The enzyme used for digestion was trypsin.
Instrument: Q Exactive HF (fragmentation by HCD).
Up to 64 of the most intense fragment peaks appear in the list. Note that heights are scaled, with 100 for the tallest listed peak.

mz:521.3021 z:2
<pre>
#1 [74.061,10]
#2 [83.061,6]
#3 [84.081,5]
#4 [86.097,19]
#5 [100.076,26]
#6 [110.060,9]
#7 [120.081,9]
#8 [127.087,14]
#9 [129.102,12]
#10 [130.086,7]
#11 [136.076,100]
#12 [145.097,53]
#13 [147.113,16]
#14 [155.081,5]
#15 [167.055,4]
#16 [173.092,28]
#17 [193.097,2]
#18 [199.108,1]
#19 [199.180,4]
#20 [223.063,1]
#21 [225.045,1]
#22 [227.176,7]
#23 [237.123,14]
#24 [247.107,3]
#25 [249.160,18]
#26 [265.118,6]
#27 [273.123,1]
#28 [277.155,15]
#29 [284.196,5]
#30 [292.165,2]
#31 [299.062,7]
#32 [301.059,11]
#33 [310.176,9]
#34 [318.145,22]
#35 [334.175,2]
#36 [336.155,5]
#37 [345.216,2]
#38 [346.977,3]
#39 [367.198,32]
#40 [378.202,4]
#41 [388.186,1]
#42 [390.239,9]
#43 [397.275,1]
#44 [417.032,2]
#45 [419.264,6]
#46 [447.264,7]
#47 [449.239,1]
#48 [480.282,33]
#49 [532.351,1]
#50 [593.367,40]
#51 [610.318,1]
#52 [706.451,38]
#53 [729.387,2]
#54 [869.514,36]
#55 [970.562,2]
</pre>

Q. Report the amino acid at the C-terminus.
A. Lysine, i.e. K.

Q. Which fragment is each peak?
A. 147.113 is y1 | 310.176 is y2 | 367.198 is y3 | 480.282 is y4 | 593.367 is y5 | 706.451 is y6 | 869.514 is y7 | 970.562 is y8 | 173.092 is b2 | 336.155 is b3 | 449.239 is b4 | 129.102 is y1-H2O | 130.086 is y1-NH3 | 292.165 is y2-H2O | 345.216 is y6-NH3^2+ | 155.081 is b2-H2O | 318.145 is b3-H2O | 145.097 is a2 | 199.180 is int(LL-CO) | 227.176 is int(LL) | 237.123 is int(TY-CO) | 247.107 is int(TY-H2O) | 249.160 is int(YL-CO) | 265.118 is int(TY) | 277.155 is int(YL) | 284.196 is int(LLG) | 334.175 is int(LGY) | 378.202 is int(TYL) | 390.239 is int(YLL) | 447.264 is int(LLGY) | 74.061 is Imm-T | 84.081 is Imm-K-NH3 | 86.097 is Imm-L/I | 136.076 is Imm-Y

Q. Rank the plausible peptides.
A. ATYLLLGYK [99%]

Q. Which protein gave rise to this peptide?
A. Serine/threonine-protein kinase MARK2 (MARK2, Q7KZI7), residues 356 to 364.